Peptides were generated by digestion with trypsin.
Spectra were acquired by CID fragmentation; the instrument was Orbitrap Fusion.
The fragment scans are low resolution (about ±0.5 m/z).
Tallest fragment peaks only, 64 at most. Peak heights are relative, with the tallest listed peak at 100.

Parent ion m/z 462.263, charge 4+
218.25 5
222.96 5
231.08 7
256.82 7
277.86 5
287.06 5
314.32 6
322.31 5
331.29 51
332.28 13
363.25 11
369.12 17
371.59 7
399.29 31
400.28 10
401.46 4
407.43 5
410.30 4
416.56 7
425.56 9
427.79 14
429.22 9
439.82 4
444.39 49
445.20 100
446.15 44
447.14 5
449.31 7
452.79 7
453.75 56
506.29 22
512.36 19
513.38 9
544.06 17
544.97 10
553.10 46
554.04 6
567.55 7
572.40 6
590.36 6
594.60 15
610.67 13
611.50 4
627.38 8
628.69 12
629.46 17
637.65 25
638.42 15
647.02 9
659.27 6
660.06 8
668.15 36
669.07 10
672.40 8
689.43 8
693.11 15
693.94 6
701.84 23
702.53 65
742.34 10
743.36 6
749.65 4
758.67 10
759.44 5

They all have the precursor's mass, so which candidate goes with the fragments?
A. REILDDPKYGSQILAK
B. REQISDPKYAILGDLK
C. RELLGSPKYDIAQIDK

Which one? A, REILDDPKYGSQILAK. A count of matched b and y ions gives 29 for A, 5 for B and 8 for C.

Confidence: 0.99
Annotated peaks: {"218.25": "y2+", "331.29": "y3+", "369.12": "y10+++", "399.29": "b3+", "400.28": "b3+ iso1", "444.39": "y4+", "506.29": "b13+++", "512.36": "b4+", "544.06": "y10-H2O++ or b14+++", "553.10": "y10++", "572.40": "y5+", "594.60": "b10++", "610.67": "y11++", "627.38": "b5+", "668.15": "y12++", "693.11": "b12-H2O++", "701.84": "b12++", "742.34": "b6+", "743.36": "b6+ iso1", "758.67": "b13++"}